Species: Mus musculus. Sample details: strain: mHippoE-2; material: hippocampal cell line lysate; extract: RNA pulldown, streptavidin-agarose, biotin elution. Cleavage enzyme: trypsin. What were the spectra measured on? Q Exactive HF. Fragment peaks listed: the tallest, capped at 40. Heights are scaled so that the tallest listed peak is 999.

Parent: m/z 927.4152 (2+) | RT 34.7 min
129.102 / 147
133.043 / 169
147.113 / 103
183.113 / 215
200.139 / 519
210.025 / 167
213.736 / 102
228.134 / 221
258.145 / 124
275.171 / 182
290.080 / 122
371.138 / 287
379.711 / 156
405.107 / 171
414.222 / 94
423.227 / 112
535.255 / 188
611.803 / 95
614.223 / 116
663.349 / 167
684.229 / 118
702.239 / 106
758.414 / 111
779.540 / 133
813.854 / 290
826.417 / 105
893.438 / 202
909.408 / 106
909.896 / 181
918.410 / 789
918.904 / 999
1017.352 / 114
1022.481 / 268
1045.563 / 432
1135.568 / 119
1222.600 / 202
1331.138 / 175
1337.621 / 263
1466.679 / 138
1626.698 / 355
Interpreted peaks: 147.113 = y1 | 275.171 = y2 | 535.255 = y4 | 663.349 = y5 | 893.438 = y7 | 1022.481 = y8 | 1135.568 = y9 | 1222.600 = y10 | 611.803 = y10++ | 1337.621 = y11 | 1466.679 = y12 | 1626.698 = y13 | 813.854 = y13++ | 228.134 = b2 | 129.102 = y1-H2O | 258.145 = y2-NH3 | 371.138 = b3-NH3 | 614.223 = b5-H2O | 702.239 = b6-NH3 | 200.139 = a2 | 918.410 = parent-H2O++ | 918.904 = parent-NH3++ | 290.080 = C(cam)E internal | 405.107 = C(cam)ED internal | 133.043 = immonium C(cam)
Peptide call: QVC(cam)EDSLETEKMEQK [high, 99%]
Mods: carbamidomethylation on C3
Chemical formula: C74H124N20O31S2
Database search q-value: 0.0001